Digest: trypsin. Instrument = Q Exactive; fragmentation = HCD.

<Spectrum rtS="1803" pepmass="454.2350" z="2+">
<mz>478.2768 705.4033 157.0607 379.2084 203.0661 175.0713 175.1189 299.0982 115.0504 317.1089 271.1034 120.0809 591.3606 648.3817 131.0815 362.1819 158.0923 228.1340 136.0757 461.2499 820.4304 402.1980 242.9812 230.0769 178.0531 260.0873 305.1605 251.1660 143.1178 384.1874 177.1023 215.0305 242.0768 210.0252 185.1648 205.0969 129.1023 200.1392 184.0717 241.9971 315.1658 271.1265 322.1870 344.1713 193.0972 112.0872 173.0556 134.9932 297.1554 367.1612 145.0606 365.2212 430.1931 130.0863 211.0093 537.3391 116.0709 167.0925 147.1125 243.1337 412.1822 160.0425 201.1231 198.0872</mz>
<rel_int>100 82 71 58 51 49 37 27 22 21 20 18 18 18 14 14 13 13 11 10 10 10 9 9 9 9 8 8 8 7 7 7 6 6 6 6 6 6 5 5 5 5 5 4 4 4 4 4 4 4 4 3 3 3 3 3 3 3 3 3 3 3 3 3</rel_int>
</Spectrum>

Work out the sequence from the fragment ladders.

The precursor is at m/z 454.2350, its charge is 2+, and its neutral mass is 906.455 Da.

y series, read from the C-terminus, starting from water plus a proton (19.018):
y1 175.1189: +156.1011 = R
y2 322.1870: +147.0681 = F
y3 379.2084: +57.0214 = G
y4 478.2768: +99.0684 = V
y5 591.3606: +113.0838 = L/I
y6 648.3817: +57.0211 = G
y7 705.4033: +57.0216 = G
y8 820.4304: +115.0271 = D
Subtracting the last y ion from MH+: 87.03 = S

b ladder as read from the N-terminus, with a proton (1.007) as the base:
b2 203.0661: +202.0588 = tentatively A + M, or D + S, order unknown
b3 260.0873: +57.0212 = G
b4 317.1089: +57.0216 = G
b5 430.1931: +113.0842 = L/I

The matching peptide is SDGGIVGFR; 906.456 Da is its calculated mass. Caveat: nothing in these steps tells L from I.

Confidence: 99%
Explained peaks: immonium R-17 (112.0872); GG internal (115.0504); immonium F (120.0809); DG-28 internal (145.0606); y1-17 (158.0923); DG internal (173.0556); a2 (175.0713); y1 (175.1189); GF-28 internal (177.1023); b2 (203.0661); GF internal (205.0969); GGI internal (228.1340); DGG internal (230.0769); b3-18 (242.0768); b3 (260.0873); b4-18 (299.0982); y2-17 (305.1605); b4 (317.1089); y2 (322.1870); y3-17 (362.1819); y3 (379.2084); a5 (402.1980); b5-18 (412.1822); b5 (430.1931); y4-17 (461.2499); y4 (478.2768); y5 (591.3606); y6 (648.3817); y7 (705.4033); y8 (820.4304)